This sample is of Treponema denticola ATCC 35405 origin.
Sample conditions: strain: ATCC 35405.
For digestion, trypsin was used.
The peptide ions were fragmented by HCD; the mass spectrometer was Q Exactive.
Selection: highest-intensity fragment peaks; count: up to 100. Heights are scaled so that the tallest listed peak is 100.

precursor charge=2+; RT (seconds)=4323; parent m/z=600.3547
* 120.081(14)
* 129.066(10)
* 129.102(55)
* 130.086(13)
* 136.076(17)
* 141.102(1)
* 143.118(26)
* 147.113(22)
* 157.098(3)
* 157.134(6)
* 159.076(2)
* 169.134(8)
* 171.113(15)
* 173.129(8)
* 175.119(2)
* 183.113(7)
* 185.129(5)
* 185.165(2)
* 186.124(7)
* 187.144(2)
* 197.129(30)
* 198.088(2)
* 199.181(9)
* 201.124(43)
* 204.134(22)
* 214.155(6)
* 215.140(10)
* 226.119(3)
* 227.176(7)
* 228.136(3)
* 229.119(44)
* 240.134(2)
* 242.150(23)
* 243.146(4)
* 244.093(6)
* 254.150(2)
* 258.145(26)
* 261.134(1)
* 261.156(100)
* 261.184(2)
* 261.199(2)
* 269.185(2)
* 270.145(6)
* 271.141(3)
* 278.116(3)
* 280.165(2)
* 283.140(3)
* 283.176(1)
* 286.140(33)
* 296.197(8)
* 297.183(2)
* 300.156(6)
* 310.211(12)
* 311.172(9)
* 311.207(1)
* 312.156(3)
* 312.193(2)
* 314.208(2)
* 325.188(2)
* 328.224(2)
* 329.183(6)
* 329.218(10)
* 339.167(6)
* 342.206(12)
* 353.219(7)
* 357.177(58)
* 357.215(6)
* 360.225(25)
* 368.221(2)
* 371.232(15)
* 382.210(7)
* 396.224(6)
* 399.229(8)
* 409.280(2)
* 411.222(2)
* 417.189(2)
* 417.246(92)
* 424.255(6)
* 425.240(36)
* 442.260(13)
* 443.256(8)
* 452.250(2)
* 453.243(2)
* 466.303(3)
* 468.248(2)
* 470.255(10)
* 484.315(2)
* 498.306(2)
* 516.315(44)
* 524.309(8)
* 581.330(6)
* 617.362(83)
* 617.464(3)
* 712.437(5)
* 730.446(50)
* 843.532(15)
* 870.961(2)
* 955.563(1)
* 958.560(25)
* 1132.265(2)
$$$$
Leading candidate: AGIDLITVGVGGK
Est. probability: 99%
Other candidates: none in contention
Modified residues: none
Molecular formula: C53H94N14O17
Mass error: +2.3 ppm
Share of listed intensity explained: 78%
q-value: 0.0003
Protein match: DJ-1 family protein (TDE_2500, Q73JT5)
Order not fixed by the main ion series: A1-G2
Peak assignments: 129.066 [b2], 129.102 [y1-H2O], 130.086 [y1-NH3], 143.118 [int. GI-CO], 147.113 [y1], 157.098 [int. VG], 171.113 [int. GI], 173.129 [int. TV-CO], 183.113 [int. TV-H2O], 186.124 [y2-H2O], 187.144 [int. IT-CO], 197.129 [int. IT-H2O], 199.181 [int. LI-CO], 201.124 [int. TV], 204.134 [y2], 214.155 [a3], 215.140 [int. IT], 227.176 [int. LI], 229.119 [int. ID], 240.134 [int. TVG-H2O], 242.150 [b3], 243.146 [y3-H2O], 258.145 [int. TVG], 261.156 [y3], 271.141 [int. GVGG], 286.140 [int. GID], 296.197 [int. ITV-H2O], 310.211 [int. LIT-H2O], 314.208 [int. ITV], 328.224 [int. LIT], 329.183 [a4], 339.167 [b4-H2O], 357.177 [b4], 357.215 [y8-NH3 2+], 360.225 [y4], 371.232 [int. ITVG], 417.246 [y5], 452.250 [b5-H2O], 516.315 [y6], 617.362 [y7], 712.437 [y8-H2O], 730.446 [y8], 843.532 [y9], 958.560 [y10]